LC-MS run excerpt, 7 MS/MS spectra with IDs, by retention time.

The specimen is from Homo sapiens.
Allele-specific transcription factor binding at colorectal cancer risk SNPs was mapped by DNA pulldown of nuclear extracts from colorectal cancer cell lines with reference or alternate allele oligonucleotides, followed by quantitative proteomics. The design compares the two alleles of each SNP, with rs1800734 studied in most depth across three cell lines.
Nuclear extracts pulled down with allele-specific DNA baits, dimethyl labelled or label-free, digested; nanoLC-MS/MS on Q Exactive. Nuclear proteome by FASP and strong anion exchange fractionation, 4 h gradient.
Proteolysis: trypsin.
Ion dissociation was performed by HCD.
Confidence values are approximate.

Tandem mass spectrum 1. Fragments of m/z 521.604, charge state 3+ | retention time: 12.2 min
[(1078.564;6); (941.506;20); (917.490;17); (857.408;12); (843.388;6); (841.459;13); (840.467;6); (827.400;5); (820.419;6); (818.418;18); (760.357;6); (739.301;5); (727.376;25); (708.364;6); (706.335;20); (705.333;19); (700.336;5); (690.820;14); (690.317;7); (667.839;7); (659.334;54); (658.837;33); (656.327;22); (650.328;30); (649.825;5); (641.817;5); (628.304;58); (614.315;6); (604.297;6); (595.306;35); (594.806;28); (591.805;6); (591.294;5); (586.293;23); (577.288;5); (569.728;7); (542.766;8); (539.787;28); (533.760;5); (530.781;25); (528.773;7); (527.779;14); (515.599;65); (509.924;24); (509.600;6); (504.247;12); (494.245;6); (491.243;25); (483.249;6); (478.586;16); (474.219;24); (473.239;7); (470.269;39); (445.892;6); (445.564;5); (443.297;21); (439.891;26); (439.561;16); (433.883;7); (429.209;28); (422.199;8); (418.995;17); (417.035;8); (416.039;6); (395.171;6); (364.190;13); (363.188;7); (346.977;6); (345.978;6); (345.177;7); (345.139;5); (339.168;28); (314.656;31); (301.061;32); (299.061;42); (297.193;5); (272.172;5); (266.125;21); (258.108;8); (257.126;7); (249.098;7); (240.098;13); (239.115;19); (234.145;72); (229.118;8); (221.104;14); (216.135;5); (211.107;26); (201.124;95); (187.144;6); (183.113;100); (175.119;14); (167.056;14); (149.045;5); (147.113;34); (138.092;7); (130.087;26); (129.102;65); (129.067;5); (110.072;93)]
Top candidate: EVQQHTLVHQESK
Chance of being right: 99%
Calculated monoisotopic mass: 1561.7849 Da
Ion assignments: 147.113 is y1 | 234.145 is y2 | 363.188 is y3 | 491.243 is y4 | 628.304 is y5 | 314.656 is y5^2 | 727.376 is y6 | 364.190 is y6^2 | 941.506 is y8 | 1078.564 is y9 | 539.787 is y9^2 | 667.839 is y11^2 | 445.564 is y11^3 | 478.586 is y12^3 | 229.118 is b2 | 129.102 is y1-H2O | 130.087 is y1-NH3 | 216.135 is y2-H2O | 345.177 is y3-H2O | 473.239 is y4-H2O | 474.219 is y4-NH3 | 530.781 is y9-H2O^2 | 594.806 is y10-H2O^2 | 595.306 is y10-NH3^2 | 658.837 is y11-H2O^2 | 659.334 is y11-NH3^2 | 211.107 is b2-H2O | 339.168 is b3-H2O | 705.333 is b6-H2O | 818.418 is b7-H2O | 917.490 is b8-H2O | 527.779 is b9-H2O^2 | 591.805 is b10-H2O^2 | 656.327 is b11-H2O^2 | 700.336 is b12-NH3^2 | 201.124 is a2 | 515.599 is precursor-H2O^3 | 221.104 is internal HT-H2O | 239.115 is internal HT | 240.098 is internal QE-H2O | 257.126 is internal QQ | 258.108 is internal QE | 266.125 is internal QH | 345.139 is internal QES | 110.072 is Imm-H

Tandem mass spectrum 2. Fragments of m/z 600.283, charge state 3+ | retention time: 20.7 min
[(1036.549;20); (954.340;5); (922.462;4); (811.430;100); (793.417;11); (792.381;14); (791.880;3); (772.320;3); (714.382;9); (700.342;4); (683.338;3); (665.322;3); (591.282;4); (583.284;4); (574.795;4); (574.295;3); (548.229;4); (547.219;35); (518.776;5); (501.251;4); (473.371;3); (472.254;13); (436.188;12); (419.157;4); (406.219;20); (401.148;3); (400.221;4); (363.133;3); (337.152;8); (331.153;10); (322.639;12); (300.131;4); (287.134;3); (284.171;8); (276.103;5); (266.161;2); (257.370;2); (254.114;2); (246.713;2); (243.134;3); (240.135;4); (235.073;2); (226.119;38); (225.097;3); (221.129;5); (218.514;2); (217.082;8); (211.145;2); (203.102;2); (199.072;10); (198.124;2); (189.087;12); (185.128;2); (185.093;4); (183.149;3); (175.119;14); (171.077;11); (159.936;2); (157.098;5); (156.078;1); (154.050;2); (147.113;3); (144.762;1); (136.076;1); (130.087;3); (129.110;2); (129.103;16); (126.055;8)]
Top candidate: ESPSSM[Oxidation]QPQPLETSHK
Chance of being right: 90%
Calculated monoisotopic mass: 1797.8203 Da
Ion assignments: 147.113 is y1 | 284.171 is y2 | 472.254 is y4 | 714.382 is y6 | 811.430 is y7 | 406.219 is y7^2 | 1036.549 is y9 | 518.776 is y9^2 | 791.880 is y14^2 | 217.082 is b2 | 129.103 is y1-H2O | 130.087 is y1-NH3 | 266.161 is y2-H2O | 583.284 is y5-H2O | 793.417 is y7-H2O | 922.462 is y8-NH3 | 574.295 is y10-NH3^2 | 199.072 is b2-H2O | 189.087 is a2 | 157.098 is internal SP-CO | 183.149 is internal PL-CO | 185.093 is internal SP | 198.124 is internal QP-CO | 211.145 is internal PL | 225.097 is internal SH | 226.119 is internal QP | 235.073 is internal SM[Oxidation] | 243.134 is internal LE | 276.103 is internal M[Oxidation]Q | 363.133 is internal SM[Oxidation]Q | 419.157 is internal PSSM[Oxidation] | 547.219 is internal PSSM[Oxidation]Q | 665.322 is internal PLETSH | 574.795 is y10-NH3^2+i

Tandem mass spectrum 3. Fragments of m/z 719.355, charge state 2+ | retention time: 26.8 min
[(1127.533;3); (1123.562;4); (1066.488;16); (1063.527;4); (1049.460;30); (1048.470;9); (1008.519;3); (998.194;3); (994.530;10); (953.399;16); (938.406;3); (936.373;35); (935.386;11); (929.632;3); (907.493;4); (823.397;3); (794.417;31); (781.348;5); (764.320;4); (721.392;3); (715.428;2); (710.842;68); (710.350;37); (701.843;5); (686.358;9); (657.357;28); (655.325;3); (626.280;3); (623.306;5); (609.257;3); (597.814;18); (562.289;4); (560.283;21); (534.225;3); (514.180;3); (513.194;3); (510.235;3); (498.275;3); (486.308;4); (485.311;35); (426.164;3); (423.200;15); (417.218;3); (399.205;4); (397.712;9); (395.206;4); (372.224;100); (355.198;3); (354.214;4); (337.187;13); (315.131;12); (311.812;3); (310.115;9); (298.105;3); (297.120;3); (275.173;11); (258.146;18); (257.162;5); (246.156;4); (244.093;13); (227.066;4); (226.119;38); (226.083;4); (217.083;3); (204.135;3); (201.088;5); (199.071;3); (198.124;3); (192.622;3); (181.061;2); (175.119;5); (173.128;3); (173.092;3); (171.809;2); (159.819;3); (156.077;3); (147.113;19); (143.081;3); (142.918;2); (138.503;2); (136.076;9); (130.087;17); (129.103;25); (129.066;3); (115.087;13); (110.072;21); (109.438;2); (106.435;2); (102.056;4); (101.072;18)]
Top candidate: QDAQ[Deamidated]SLHGDIPQK
Chance of being right: 99%
Calculated monoisotopic mass: 1436.6896 Da
Ion assignments: 147.113 is y1 | 275.173 is y2 | 372.224 is y3 | 485.311 is y4 | 657.357 is y6 | 794.417 is y7 | 397.712 is y7^2 | 907.493 is y8 | 994.530 is y9 | 1123.562 is y10 | 562.289 is y10^2 | 597.814 is y11^2 | 655.325 is y12^2 | 244.093 is b2 | 315.131 is b3 | 781.348 is b7 | 953.399 is b9 | 1066.488 is b10 | 129.103 is y1-H2O | 130.087 is y1-NH3 | 257.162 is y2-H2O | 258.146 is y2-NH3 | 354.214 is y3-H2O | 355.198 is y3-NH3 | 226.083 is b2-H2O | 227.066 is b2-NH3 | 297.120 is b3-H2O | 298.105 is b3-NH3 | 426.164 is b4-H2O | 513.194 is b5-H2O | 514.180 is b5-NH3 | 626.280 is b6-H2O | 764.320 is b7-NH3 | 935.386 is b9-H2O | 936.373 is b9-NH3 | 1048.470 is b10-H2O | 1049.460 is b10-NH3 | 101.072 is a1 | 710.350 is precursor-H2O^2 | 710.842 is precursor-NH3^2 | 173.092 is internal AQ[Deamidated]-CO | 198.124 is internal PQ-CO | 199.071 is internal Q[Deamidated]S-H2O | 201.088 is internal AQ[Deamidated] | 217.083 is internal Q[Deamidated]S | 226.119 is internal PQ | 310.115 is internal HGD | 395.206 is internal SLHG | 423.200 is internal LHGD | 110.072 is Imm-H

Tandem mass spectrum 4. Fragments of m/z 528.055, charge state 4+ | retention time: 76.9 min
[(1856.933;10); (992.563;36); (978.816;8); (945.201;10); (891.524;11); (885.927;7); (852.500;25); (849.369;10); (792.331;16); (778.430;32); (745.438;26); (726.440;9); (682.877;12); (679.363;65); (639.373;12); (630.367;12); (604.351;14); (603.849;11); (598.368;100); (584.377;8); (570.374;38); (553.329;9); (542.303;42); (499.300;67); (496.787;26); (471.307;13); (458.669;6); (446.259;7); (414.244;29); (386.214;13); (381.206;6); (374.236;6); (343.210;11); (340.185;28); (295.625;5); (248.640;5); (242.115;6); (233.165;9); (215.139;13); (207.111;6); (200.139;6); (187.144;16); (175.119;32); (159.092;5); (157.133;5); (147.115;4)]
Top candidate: RQTLVFSATLTLVHQAPAR
Chance of being right: 99%
Calculated monoisotopic mass: 2108.1855 Da
Ion assignments: 175.119 is y1 | 343.210 is y3 | 414.244 is y4 | 542.303 is y5 | 679.363 is y6 | 340.185 is y6^2 | 778.430 is y7 | 891.524 is y8 | 446.259 is y8^2 | 992.563 is y9 | 496.787 is y9^2 | 553.329 is y10^2 | 603.849 is y11^2 | 639.373 is y12^2 | 682.877 is y13^2 | 386.214 is b3 | 499.300 is b4 | 598.368 is b5 | 745.438 is b6 | 381.206 is y7-NH3^2 | 630.367 is y12-H2O^2 | 471.307 is a4 | 570.374 is a5 | 187.144 is internal TL-CO | 215.139 is internal TL | 604.351 is y11^2+i

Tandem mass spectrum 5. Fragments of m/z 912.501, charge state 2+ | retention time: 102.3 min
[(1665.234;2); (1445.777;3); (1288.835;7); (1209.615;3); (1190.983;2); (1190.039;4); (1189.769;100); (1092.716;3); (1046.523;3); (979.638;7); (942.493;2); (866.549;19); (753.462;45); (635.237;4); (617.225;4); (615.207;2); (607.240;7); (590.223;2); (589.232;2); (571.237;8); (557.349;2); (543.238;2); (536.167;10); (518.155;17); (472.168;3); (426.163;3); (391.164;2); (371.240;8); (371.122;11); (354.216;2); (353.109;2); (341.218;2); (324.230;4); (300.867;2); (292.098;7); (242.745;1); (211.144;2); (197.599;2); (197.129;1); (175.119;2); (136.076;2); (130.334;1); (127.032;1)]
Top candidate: EDSGM[Oxidation]VPLIIPVSVPVR
Chance of being right: 99%
Calculated monoisotopic mass: 1822.9863 Da
Ion assignments: 175.119 is y1 | 371.240 is y3 | 753.462 is y7 | 866.549 is y8 | 979.638 is y9 | 1092.716 is y10 | 1189.769 is y11 | 1288.835 is y12 | 536.167 is b5 | 635.237 is b6 | 354.216 is y3-NH3 | 371.122 is b4-H2O | 472.168 is b5-CH4SO | 518.155 is b5-H2O | 571.237 is b6-CH4SO | 617.225 is b6-H2O | 607.240 is a6 | 197.129 is internal VP | 211.144 is internal PL | 292.098 is internal SGM[Oxidation] | 324.230 is internal PLI | 391.164 is internal SGM[Oxidation]V

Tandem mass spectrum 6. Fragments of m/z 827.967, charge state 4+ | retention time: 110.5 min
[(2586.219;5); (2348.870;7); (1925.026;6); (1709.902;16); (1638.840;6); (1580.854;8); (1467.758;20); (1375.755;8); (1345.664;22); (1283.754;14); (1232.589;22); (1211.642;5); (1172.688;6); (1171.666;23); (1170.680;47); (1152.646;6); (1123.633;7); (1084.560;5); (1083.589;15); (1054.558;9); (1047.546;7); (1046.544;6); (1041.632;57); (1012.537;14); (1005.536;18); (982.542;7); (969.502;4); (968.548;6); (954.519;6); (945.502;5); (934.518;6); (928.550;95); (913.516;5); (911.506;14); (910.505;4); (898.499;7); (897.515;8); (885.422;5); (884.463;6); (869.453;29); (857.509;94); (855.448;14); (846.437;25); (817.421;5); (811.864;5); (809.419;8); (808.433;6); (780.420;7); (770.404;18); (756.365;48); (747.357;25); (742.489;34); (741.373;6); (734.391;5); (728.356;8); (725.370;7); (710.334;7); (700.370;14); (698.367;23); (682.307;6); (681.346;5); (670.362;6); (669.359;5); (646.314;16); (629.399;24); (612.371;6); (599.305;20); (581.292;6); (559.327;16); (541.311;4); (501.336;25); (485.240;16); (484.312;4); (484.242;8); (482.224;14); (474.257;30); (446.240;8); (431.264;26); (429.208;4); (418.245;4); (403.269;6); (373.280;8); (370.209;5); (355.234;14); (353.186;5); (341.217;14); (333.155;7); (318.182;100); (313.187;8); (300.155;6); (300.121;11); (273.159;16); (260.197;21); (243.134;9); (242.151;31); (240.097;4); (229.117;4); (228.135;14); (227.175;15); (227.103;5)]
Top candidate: GFIIQPDSSIVVKPISGESAIELADIQQILK
Chance of being right: 99%
Calculated monoisotopic mass: 3307.8279 Da
Ion assignments: 260.197 is y2 | 373.280 is y3 | 501.336 is y4 | 629.399 is y5 | 742.489 is y6 | 857.509 is y7 | 928.550 is y8 | 1041.632 is y9 | 1170.680 is y10 | 1283.754 is y11 | 1925.026 is y18 | 1375.755 is y26^2 | 318.182 is b3 | 431.264 is b4 | 559.327 is b5 | 934.518 is b18^2 | 484.312 is y4-NH3 | 612.371 is y5-NH3 | 911.506 is y8-NH3 | 1152.646 is y10-H2O | 954.519 is y18-NH3^2 | 541.311 is b5-H2O | 969.502 is b19-NH3^2 | 403.269 is a4 | 227.175 is internal II | 229.117 is internal DI | 242.151 is internal IQ | 243.134 is internal IE | 300.121 is internal PDS | 300.155 is internal LAD | 355.234 is internal IIQ | 370.209 is internal IQQ | 484.242 is internal PISGE | 599.305 is internal PDSSIV

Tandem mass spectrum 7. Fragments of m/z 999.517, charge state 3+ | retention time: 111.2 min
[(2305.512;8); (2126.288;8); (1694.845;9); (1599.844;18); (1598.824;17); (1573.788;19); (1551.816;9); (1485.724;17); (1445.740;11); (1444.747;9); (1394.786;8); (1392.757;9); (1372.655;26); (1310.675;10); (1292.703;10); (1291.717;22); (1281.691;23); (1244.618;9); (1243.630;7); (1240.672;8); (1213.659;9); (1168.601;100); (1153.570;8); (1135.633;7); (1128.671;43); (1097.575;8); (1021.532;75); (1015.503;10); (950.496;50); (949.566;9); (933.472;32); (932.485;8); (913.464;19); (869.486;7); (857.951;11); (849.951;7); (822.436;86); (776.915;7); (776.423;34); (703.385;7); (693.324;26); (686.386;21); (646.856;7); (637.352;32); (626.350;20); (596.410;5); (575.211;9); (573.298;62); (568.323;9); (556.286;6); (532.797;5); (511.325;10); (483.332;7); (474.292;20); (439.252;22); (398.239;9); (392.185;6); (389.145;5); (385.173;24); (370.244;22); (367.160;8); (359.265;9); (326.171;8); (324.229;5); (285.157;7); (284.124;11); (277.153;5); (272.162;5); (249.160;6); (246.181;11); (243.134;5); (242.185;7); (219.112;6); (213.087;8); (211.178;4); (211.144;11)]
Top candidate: KIPDATPLLDASSLEYLFAQGQYDLVK isolated at M+1
Chance of being right: 90%
Calculated monoisotopic mass: 2994.5590 Da
Ion assignments: 246.181 is y2 | 359.265 is y3 | 474.292 is y4 | 637.352 is y5 | 822.436 is y7 | 950.496 is y8 | 1021.532 is y9 | 1168.601 is y10 | 1281.691 is y11 | 1444.747 is y12 | 1573.788 is y13 | 242.185 is b2 | 626.350 is b6 | 949.566 is b9 | 532.797 is b10^2 | 1135.633 is b11 | 568.323 is b11^2 | 1551.816 is b15 | 776.423 is b15^2 | 857.951 is b16^2 | 932.485 is y8-H2O | 933.472 is y8-NH3 | 1015.503 is y18-NH3^2 | 703.385 is b14-NH3^2 | 211.144 is internal IP | 213.087 is internal PD | 219.112 is internal FA | 243.134 is internal LE | 249.160 is internal YL-CO | 277.153 is internal YL | 284.124 is internal PDA | 324.229 is internal PLL | 326.171 is internal IPD | 385.173 is internal PDAT | 439.252 is internal PLLD | 1445.740 is y12+i